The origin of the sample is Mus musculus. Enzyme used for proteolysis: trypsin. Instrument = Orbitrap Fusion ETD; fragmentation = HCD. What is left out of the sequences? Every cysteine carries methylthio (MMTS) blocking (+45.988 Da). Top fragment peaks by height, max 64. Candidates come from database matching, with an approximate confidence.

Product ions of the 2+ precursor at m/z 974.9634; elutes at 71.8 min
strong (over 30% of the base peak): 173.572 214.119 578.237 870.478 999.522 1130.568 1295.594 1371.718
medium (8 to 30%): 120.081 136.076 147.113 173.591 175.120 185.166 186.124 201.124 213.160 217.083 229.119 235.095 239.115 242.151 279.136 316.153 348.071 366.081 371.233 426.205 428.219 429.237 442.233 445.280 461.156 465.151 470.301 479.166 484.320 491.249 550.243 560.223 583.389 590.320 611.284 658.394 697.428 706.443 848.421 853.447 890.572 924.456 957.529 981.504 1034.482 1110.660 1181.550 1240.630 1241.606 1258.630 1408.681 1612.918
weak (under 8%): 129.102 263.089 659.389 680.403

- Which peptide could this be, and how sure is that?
  ICSEVLQMEPDNVNALK (99%)

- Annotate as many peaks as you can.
  y1: 147.11
y4: 445.28
y6: 658.39
y8: 870.48
y9: 999.52
y10: 1130.57
y11: 1258.63
y12: 1371.72
b2: 263.09
b4: 479.17
b5: 578.24
y1-H2O: 129.10
y8-NH3: 853.45
y9-H2O: 981.50
y11-H2O: 1240.63
y11-NH3: 1241.61
b4-H2O: 461.16
b5-H2O: 560.22
a2: 235.10
a5: 550.24
internal-SEV: 316.15
internal-CSE-H2O: 348.07
internal-CSE: 366.08
internal-PDNV: 426.21
internal-SEVL: 429.24
internal-CSEV: 465.15
internal-PDNVNA: 611.28

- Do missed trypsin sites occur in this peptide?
  Zero missed sites.

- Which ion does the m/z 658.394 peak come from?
  The ion y6 accounts for m/z 658.394: the last 6 residues (NVNALK), charge 1+.

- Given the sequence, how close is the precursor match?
  The theoretical m/z is 974.9625, which gives an error of +0.9 ppm.